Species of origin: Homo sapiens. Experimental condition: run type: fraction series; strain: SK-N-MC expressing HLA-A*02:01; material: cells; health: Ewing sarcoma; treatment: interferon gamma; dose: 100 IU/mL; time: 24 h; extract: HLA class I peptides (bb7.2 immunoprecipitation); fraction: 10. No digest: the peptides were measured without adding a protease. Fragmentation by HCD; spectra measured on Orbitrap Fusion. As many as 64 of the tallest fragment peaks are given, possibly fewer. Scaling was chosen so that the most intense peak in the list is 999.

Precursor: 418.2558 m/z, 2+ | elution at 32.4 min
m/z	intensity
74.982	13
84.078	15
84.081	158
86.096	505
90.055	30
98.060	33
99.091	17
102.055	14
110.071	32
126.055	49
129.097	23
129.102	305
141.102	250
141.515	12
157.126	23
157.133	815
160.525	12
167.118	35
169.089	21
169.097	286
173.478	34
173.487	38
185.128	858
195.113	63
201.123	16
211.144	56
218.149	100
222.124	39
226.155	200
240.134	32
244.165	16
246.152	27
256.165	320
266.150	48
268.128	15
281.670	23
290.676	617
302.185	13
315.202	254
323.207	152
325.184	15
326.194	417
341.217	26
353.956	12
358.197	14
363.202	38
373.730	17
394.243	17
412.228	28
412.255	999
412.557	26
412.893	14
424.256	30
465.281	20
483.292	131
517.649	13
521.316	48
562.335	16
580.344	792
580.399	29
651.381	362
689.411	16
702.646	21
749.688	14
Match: ALAPAPSLP-[Amidated]
ID confidence: confident, 99%
Calculated monoisotopic mass: 834.4963 Da
Share of listed intensity explained: 67%
Cleavages seen: 5 of 8
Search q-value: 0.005
Source protein: Microtubule-associated protein 1A (MAP1A, P78559)
Precursor neutral mass: 834.497 Da
Residues the ladder does not order: A1-L2, S7-P9
Marked peaks:
74.982	13	unknown
84.078	15	unknown
84.081	158	unknown
86.096	505	immonium L/I
90.055	30	unknown
98.060	33	unknown
99.091	17	unknown
102.055	14	unknown
110.071	32	unknown
126.055	49	unknown
129.097	23	unknown
129.102	305	unknown
141.102	250	internal AP-CO
141.515	12	unknown
157.126	23	unknown
157.133	815	a2
160.525	12	unknown
167.118	35	b2-H2O
169.089	21	unknown
169.097	286	internal AP
173.478	34	unknown
173.487	38	unknown
185.128	858	b2
195.113	63	unknown
201.123	16	internal SL
211.144	56	unknown
218.149	100	unknown
222.124	39	unknown
226.155	200	unknown
240.134	32	internal APA
244.165	16	unknown
246.152	27	unknown
256.165	320	b3
266.150	48	internal PAP
268.128	15	unknown
281.670	23	unknown
290.676	617	unknown
302.185	13	unknown
315.202	254	y3
323.207	152	unknown
325.184	15	unknown
326.194	417	unknown
341.217	26	unknown
353.956	12	unknown
358.197	14	unknown
363.202	38	unknown
373.730	17	unknown
394.243	17	y4-H2O
412.228	28	unknown
412.255	999	y4
412.557	26	unknown
412.893	14	unknown
424.256	30	b5
465.281	20	y5-H2O
483.292	131	y5
517.649	13	unknown
521.316	48	unknown
562.335	16	y6-H2O
580.344	792	y6
580.399	29	unknown
651.381	362	y7
689.411	16	unknown
702.646	21	unknown
749.688	14	unknown